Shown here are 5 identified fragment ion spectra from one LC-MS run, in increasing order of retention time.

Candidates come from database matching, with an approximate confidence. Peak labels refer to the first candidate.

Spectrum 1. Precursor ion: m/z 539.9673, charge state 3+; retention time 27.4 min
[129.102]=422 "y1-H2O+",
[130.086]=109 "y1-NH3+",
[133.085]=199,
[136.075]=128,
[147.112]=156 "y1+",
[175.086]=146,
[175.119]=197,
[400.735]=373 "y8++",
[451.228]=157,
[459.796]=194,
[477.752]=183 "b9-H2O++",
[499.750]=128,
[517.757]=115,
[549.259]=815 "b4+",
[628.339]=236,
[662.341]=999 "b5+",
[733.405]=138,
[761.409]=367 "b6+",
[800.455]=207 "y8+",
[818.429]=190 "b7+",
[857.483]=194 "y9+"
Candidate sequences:
1) RFNMIVGPGGSNIKK: good, 90%
Calculated monoisotopic mass: 1616.8821 Da
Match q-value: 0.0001

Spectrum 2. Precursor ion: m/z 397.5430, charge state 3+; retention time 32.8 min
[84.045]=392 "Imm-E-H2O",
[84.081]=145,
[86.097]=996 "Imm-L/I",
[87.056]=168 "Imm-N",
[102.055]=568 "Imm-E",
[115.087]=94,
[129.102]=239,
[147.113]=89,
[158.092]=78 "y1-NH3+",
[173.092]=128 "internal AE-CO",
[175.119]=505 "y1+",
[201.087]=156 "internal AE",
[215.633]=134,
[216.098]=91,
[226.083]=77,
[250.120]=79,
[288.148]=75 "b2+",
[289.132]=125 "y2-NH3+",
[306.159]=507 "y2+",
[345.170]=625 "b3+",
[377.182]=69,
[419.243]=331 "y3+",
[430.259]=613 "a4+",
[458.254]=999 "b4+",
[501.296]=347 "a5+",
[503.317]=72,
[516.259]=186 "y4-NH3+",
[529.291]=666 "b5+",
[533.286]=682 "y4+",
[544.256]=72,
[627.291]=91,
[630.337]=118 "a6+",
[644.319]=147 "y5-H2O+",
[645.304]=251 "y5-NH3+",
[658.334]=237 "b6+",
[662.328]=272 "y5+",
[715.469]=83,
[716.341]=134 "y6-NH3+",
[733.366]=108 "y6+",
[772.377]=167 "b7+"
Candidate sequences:
1) RMGIAENLMR: firm, 99%
Calculated monoisotopic mass: 1189.6060 Da
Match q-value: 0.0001

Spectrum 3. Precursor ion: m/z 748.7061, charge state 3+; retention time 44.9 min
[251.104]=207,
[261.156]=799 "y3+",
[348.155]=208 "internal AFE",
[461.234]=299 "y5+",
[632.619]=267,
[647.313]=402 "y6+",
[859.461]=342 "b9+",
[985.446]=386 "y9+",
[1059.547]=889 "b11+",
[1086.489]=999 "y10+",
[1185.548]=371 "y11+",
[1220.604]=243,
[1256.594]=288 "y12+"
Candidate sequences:
1) KAALEAGAFEAVTSNHWAEGGK: good, 90%
Calculated monoisotopic mass: 2243.0971 Da
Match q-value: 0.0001

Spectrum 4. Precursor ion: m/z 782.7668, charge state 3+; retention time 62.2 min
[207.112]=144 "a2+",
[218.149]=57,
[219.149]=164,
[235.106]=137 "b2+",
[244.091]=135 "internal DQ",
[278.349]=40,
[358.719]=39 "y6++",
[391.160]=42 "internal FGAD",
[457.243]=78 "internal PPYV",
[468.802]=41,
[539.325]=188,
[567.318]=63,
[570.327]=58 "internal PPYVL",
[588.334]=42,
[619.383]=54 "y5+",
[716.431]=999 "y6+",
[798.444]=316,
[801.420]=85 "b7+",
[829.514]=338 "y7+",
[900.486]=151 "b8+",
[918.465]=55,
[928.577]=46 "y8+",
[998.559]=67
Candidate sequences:
1) SFVKPNQVFGADQVIPPYVLK: good, 90%
Calculated monoisotopic mass: 2345.2784 Da
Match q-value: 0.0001

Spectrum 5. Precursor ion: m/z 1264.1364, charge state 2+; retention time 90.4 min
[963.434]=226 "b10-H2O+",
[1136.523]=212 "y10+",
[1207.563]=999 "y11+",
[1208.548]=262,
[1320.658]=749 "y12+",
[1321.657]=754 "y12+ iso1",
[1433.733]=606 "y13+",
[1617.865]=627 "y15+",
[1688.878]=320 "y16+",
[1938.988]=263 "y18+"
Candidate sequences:
1) STESALSYAALILADSEIEISSEK: good, 90%
Calculated monoisotopic mass: 2526.2589 Da
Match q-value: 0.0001

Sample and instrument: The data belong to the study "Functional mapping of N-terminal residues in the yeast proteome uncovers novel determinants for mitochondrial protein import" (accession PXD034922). Sample organism: Saccharomyces cerevisiae. The study tests whether N-terminal acetyltransferases NatA, NatB and NatC bind translating ribosomes that make specific sets of proteins, especially mitochondrial precursors for NatC. Protein A-tagged catalytic subunits (Ard1p, Nat3p, Mak3p) were immunoprecipitated by selective translating ribosome affinity purification, with an untagged strain as control. Co-purified proteins were identified by label-free LC-MS/MS in two independent experiments. Experimental condition: strain: BY4741; material: cells; genotype: ARD1-protein A tagged; treatment: bait Ard1p (NatA); extract: IgG affinity purification of translating ribosomes (sel-TRAP). Peptides were generated by digestion with trypsin. MS2 spectra: HCD, acquired on Q Exactive.